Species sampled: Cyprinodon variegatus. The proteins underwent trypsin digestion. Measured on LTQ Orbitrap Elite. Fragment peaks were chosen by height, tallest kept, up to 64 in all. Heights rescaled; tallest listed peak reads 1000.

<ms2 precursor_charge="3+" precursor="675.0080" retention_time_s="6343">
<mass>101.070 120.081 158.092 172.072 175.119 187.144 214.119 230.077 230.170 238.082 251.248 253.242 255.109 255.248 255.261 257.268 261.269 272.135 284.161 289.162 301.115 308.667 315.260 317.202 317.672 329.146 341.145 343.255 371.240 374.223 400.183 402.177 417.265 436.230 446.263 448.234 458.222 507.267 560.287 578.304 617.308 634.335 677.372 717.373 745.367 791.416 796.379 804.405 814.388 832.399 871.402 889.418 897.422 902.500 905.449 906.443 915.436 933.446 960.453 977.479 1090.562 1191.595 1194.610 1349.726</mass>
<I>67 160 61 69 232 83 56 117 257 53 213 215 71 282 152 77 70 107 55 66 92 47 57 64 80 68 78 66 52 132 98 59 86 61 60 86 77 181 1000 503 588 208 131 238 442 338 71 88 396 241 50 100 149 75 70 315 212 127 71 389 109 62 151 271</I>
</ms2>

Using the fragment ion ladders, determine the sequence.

Since the precursor at m/z 675.0080 has charge 3+, its neutral mass is 2022.002 Da.

y ladder from the C-terminus, baseline water + proton = 19.018:
y1 175.119: +156.101 = R
y2 289.162: +114.043 = N
y3 436.230: +147.068 = F
y4 507.267: +71.037 = A
y5 578.304: +71.037 = A
y6 677.372: +99.068 = V
y7 791.416: +114.044 = N
y8 906.443: +115.027 = D
y9 977.479: +71.036 = A
y10 1090.562: +113.083 = L/I
End of the y ladder to MH+: 932.45 = an unresolved gap

b series from the N-terminal end, starting value H+ (1.007):
b1 317.202: +316.195 = S with the terminal +229.16
b2 374.223: +57.021 = G
b(n) 560.287: +186.064 = tentatively W, or A + D, or E + G, order unknown
b(n) 617.308: +57.021 = G
b(n) 745.367: +128.059 = Q
b(n) 832.399: +87.032 = S
b(n) 933.446: +101.047 = T

Sequence with mass gaps: (+229.16)-SG<186.064>GQSTLADNVAAFNR. Mass does not tell L from I, so L stands for either.

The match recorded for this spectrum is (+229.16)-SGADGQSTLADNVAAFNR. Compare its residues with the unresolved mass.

AD accounts for the 186.064 gap (calc. 186.064).
The whole peptide comes to 2021.997 Da, against 2022.002 measured.

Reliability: 99%
Peak assignments:
immonium Q	101.07
immonium F	120.08
y1-NH3	158.09
y1	175.12
int(NV)	214.12
int(DN)	230.08
intact tag	230.17
y2-NH3	272.14
y2	289.16
int(DGQ)	301.12
b1	317.20
int(DNV)	329.15
b2	374.22
int(ADNV)	400.18
a3	417.27
y3	436.23
y4	507.27
b4	560.29
y5	578.30
b5	617.31
y6	677.37
a6	717.37
b6	745.37
y7	791.42
a7	804.41
b7-H2O	814.39
b7	832.40
y8-NH3	889.42
a8	905.45
y8	906.44
b8-H2O	915.44
b8	933.45
y9-NH3	960.45
y9	977.48
y10	1090.56